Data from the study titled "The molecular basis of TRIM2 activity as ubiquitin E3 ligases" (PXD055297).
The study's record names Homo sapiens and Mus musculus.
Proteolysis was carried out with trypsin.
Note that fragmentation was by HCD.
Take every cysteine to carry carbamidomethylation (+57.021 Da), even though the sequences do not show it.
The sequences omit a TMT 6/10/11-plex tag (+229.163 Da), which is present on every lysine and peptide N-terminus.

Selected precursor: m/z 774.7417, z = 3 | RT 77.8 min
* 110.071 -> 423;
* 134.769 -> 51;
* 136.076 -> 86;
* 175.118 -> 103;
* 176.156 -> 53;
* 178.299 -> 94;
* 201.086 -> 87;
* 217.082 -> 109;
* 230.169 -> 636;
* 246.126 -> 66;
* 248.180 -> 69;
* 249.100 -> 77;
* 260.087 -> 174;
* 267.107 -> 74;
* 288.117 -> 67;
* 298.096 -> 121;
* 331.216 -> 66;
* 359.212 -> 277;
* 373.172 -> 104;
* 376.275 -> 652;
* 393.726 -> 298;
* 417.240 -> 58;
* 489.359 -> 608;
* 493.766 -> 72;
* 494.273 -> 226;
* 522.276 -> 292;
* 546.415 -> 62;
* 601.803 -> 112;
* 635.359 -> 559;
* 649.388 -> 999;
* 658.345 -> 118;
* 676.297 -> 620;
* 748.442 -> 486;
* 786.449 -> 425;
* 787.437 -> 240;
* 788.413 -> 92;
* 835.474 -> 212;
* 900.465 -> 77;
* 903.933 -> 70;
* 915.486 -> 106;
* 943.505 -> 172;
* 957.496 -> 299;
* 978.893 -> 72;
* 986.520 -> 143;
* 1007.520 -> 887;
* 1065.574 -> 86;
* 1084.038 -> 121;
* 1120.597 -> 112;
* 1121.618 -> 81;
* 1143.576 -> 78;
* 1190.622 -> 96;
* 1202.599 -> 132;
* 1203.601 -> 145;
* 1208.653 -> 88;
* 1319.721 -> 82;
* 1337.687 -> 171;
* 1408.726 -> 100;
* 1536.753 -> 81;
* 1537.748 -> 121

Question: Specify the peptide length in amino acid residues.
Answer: 16 residues in total.

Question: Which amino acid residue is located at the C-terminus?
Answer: Residue: lysine (K).

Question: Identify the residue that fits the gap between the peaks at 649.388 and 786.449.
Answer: They sit 137.061 apart, and that matches histidine (H) (residue mass 137.059).

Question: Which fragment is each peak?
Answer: 376.275 y1 +K, 489.359 y2 +L, 649.388 y3 +C, 786.449 y4 +H, 393.726 y4^2, 915.486 y5 +E, 986.520 y6 +A, 493.766 y6^2, 1202.599 y8 +SE, 601.803 y8^2, 658.345 y9^2 +I, 359.212 b1 +E, 522.276 b2 +Y, 635.359 b3 +L, 748.442 b4 +L, 835.474 b5 +S, 1007.520 b7 +GD, 1120.597 b8 +I, 1536.753 b12, 331.216 a1, 201.086 EA internal, 217.082 SE internal, 249.100 EH-18 internal, 260.087 SGD internal, 267.107 EH internal, 288.117 SEA internal, 298.096 HC internal, 373.172 LSGD internal, 110.071 imm(H), 136.076 imm(Y), 230.169 whole tag, 1203.601 y8 isotope, 1537.748 b12 isotope

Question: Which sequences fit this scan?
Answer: EYLLSGDISEAEHCLK - almost certain, 99%

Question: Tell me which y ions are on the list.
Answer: y1, y2, y3, y4, y5, y6, y8 and y9.

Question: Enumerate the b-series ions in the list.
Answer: b1, b2, b3, b4, b5, b7, b8 and b12.